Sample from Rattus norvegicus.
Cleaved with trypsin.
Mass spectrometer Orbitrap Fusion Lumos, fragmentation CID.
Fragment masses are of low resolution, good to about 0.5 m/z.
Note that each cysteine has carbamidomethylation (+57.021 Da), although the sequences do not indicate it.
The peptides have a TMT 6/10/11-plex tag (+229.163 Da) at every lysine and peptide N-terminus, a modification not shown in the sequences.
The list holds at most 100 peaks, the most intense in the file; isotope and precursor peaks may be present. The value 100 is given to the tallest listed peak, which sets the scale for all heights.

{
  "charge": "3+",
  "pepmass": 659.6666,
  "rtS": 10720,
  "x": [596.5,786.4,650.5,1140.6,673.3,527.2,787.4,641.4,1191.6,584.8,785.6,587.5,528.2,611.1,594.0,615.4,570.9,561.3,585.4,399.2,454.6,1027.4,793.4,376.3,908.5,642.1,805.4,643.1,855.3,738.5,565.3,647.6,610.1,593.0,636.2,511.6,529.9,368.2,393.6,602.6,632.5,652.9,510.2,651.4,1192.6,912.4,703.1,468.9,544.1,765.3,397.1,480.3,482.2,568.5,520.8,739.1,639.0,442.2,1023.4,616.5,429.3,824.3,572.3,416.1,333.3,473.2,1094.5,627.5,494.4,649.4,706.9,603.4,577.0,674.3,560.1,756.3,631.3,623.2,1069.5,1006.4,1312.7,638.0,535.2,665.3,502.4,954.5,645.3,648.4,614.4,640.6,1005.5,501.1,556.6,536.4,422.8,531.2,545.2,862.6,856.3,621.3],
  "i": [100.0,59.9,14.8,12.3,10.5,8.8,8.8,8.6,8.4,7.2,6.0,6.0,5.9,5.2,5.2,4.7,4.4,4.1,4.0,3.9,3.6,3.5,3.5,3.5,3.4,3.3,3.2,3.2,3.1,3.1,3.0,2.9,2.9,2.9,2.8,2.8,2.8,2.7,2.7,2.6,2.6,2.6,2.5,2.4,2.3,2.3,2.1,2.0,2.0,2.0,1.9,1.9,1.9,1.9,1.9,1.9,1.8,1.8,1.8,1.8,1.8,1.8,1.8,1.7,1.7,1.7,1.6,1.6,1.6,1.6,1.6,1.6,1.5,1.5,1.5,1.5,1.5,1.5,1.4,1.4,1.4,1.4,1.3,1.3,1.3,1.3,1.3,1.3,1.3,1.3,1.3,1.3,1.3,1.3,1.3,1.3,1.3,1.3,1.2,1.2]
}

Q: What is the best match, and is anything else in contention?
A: ENAEIPWDQPAEVLH (confidence 0.99)

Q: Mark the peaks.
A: 368.2 is y3 | 793.4 is y7 | 908.5 is y8 | 1191.6 is y10 | 596.5 is y10²⁺ | 652.9 is y11²⁺ | 673.3 is b4 | 786.4 is b5 | 805.4 is b12²⁺ | 527.2 is b3-NH3 | 674.3 is b4 M+1 | 787.4 is b5 M+1 | 1192.6 is y10 M+1

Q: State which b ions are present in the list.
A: b4, b5 and b12.

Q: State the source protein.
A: 10-formyltetrahydrofolate dehydrogenase (Aldh1l2, A0A8I5ZRH3), residues 229 to 243 (not unique: other genes encoding it, 1).

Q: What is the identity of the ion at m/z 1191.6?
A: Peak m/z 1191.6 -> y10: the last 10 residues (PWDQPAEVLH), charge 1+.